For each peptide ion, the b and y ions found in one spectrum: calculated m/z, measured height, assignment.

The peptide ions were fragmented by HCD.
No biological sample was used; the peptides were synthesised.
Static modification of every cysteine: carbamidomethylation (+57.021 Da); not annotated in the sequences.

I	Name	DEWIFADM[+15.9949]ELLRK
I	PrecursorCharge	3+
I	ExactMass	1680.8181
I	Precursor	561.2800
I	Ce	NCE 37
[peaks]
MZ=147.113|INT=24 y1+
MZ=245.077|INT=100 b2+
MZ=303.214|INT=41 y2+
MZ=403.234|INT=37 y6++
MZ=416.298|INT=52 y3+
MZ=431.156|INT=35 b3+
MZ=460.747|INT=40 y7++
MZ=496.266|INT=54 y8++
MZ=529.382|INT=67 y4+
MZ=569.800|INT=83 y9++
MZ=626.342|INT=35 y10++
MZ=658.425|INT=65 y5+
MZ=805.460|INT=49 y6+
MZ=920.487|INT=63 y7+
MZ=991.524|INT=69 y8+
MZ=1138.593|INT=67 y9+
MZ=1251.677|INT=6 y10+

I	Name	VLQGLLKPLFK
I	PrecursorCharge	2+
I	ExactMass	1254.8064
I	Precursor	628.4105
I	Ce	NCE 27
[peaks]
MZ=147.113|INT=15 y1+
MZ=213.160|INT=32 b2+
MZ=294.181|INT=13 y2+
MZ=341.218|INT=18 b3+
MZ=373.252|INT=1 y6++
MZ=398.240|INT=11 b4+
MZ=407.265|INT=2 y3+
MZ=429.794|INT=1 y7++
MZ=458.305|INT=6 y8++
MZ=504.318|INT=46 y4+
MZ=511.324|INT=13 b5+
MZ=522.334|INT=100 y9++
MZ=555.358|INT=1 b10++
MZ=578.876|INT=52 y10++
MZ=624.408|INT=10 b6+
MZ=632.413|INT=23 y5+
MZ=745.497|INT=30 y6+
MZ=752.503|INT=2 b7+
MZ=849.556|INT=1 b8+
MZ=858.581|INT=9 y7+
MZ=915.603|INT=56 y8+
MZ=962.640|INT=5 b9+
MZ=1043.661|INT=26 y9+
MZ=1109.708|INT=6 b10+
MZ=1156.745|INT=2 y10+

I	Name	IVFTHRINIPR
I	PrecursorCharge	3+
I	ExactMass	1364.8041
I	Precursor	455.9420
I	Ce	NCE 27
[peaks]
MZ=175.119|INT=1 y1+
MZ=213.160|INT=6 b2+
MZ=272.172|INT=1 y2+
MZ=360.228|INT=1 b3+
MZ=377.722|INT=1 b6++
MZ=384.746|INT=1 y6++
MZ=453.275|INT=5 y7++
MZ=461.276|INT=1 b4+
MZ=491.285|INT=1 b8++
MZ=499.299|INT=1 y4+
MZ=503.799|INT=13 y8++
MZ=547.827|INT=1 b9++
MZ=577.333|INT=100 y9++
MZ=596.353|INT=1 b10++
MZ=612.383|INT=1 y5+
MZ=626.867|INT=30 y10++
MZ=754.436|INT=1 b6+
MZ=981.563|INT=1 b8+

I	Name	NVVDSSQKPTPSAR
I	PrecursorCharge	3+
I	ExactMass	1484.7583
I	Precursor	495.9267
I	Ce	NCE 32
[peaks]
MZ=175.119|INT=5 y1+
MZ=214.119|INT=22 b2+
MZ=215.624|INT=1 y4++
MZ=246.156|INT=1 y2+
MZ=313.187|INT=3 b3+
MZ=314.674|INT=3 y6++
MZ=333.188|INT=1 y3+
MZ=378.722|INT=4 y7++
MZ=430.241|INT=15 y4+
MZ=442.751|INT=1 y8++
MZ=486.267|INT=6 y9++
MZ=529.783|INT=27 y10++
MZ=531.289|INT=4 y5+
MZ=587.297|INT=28 y11++
MZ=628.341|INT=100 y6+
MZ=636.831|INT=74 y12++
MZ=686.365|INT=3 y13++
MZ=756.436|INT=15 y7+
MZ=884.495|INT=4 y8+
MZ=971.527|INT=2 y9+
MZ=1058.559|INT=1 y10+
MZ=1173.586|INT=1 y11+

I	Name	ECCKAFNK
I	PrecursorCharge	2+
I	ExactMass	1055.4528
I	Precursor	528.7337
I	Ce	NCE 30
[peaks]
MZ=147.113|INT=100 y1+
MZ=261.156|INT=43 y2+
MZ=290.081|INT=15 b2+
MZ=384.197|INT=19 y6++
MZ=408.224|INT=39 y3+
MZ=464.212|INT=33 y7++
MZ=479.261|INT=34 y4+
MZ=767.387|INT=56 y6+
MZ=796.312|INT=21 b6+